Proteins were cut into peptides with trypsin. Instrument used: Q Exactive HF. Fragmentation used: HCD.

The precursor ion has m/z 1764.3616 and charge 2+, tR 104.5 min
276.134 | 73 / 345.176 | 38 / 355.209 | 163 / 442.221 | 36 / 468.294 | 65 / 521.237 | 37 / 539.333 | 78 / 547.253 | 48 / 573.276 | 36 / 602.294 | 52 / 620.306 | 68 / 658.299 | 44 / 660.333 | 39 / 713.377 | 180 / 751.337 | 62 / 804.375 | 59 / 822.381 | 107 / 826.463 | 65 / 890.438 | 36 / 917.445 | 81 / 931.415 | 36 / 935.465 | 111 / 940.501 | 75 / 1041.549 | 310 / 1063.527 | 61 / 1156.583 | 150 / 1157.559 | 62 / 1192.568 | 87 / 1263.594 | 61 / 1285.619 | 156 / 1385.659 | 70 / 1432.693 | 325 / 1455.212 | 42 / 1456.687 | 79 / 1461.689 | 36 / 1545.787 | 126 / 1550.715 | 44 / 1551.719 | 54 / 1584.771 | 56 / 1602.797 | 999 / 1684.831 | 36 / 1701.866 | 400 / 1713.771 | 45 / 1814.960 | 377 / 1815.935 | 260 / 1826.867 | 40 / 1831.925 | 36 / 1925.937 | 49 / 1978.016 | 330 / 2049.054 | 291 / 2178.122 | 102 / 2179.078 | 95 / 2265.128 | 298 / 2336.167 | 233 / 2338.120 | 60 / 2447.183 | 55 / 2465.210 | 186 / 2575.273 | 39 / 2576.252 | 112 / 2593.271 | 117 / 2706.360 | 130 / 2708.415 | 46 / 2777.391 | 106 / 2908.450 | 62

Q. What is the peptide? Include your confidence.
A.
- FQSSAVMALQEASEAYLVGLFEDTNLC[Propionamide]AIHAK (0.90)

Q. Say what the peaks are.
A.
y3 355.21
y4 468.29
y5 539.33
y6 713.38
y7 826.46
y8 940.50
y9 1041.55
y10 1156.58
y11 1285.62
y12 1432.69
y13 1545.79
y14 1602.80
y15 1701.87
y16 1814.96
y17 1978.02
y18 2049.05
y20 2265.13
y21 2336.17
y22 2465.21
y23 2593.27
y24 2706.36
y25 2777.39
y26 2908.45
b2 276.13
b5 521.24
b6 620.31
b8 822.38
b9 935.47
b10 1063.53
b11 1192.57
b15 1550.72
b16 1713.77
b17 1826.87
b18 1925.94
y15-NH3 1684.83
y22-H2O 2447.18
y23-H2O 2575.27
y23-NH3 2576.25
b6-H2O 602.29
b8-H2O 804.38
internal-SSAV 345.18
b15 isotope 1551.72

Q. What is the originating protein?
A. Histone H3.2 (H3C15, Q71DI3), residues 85 to 116.

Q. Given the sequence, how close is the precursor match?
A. The theoretical m/z is 1764.3629, which gives an error of -0.7 ppm.